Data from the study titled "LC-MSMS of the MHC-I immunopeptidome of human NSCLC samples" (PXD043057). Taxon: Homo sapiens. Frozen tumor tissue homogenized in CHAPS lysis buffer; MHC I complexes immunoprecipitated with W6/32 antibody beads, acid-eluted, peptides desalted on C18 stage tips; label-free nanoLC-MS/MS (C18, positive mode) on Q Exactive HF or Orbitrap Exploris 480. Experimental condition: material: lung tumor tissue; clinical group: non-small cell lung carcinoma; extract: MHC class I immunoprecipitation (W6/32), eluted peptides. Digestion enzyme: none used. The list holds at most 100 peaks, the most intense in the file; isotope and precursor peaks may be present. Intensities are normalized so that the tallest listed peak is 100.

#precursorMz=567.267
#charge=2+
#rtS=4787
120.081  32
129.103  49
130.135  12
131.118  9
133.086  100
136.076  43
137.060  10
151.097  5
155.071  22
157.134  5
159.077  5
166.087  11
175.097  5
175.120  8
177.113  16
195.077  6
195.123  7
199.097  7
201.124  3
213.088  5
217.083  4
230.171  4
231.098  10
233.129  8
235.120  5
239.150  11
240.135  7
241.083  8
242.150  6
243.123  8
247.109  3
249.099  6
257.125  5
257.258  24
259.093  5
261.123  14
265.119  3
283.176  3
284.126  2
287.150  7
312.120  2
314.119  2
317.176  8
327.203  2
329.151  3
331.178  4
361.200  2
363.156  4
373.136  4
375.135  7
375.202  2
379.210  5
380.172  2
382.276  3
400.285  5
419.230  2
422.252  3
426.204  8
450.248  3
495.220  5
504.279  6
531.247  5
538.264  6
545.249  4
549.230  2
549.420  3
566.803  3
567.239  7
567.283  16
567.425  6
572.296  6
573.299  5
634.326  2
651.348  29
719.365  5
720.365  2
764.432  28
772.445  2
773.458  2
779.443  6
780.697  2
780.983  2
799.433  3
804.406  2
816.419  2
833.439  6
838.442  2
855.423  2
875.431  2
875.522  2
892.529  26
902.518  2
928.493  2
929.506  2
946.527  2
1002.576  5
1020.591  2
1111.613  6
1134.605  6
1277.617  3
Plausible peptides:
* EEALQHPYF	confident
Chemical formula: C53H72N12O16; Theoretical neutral mass: 1132.5189 Da; Share of listed intensity explained: 16%; Cleavages seen: 5 of 8; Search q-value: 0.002; Protein: Cyclin-dependent kinase 5 (CDK5, Q00535); Protein positions: 278-286; Protein's organism: Homo sapiens; Neutral mass: 1132.519 Da; Stretches of unproven order: L4-H6
Annotation:
- 120.081: imm(F)
- 136.076: imm(Y)
- 166.087: y(1)
- 231.098: a(2)
- 241.083: b(2)-H2O
- 259.093: b(2)
- 312.120: b(3)-H2O
- 329.151: y(2)
- 426.204: y(3)
- 545.249: y(4)-H2O
- 804.406: y(6)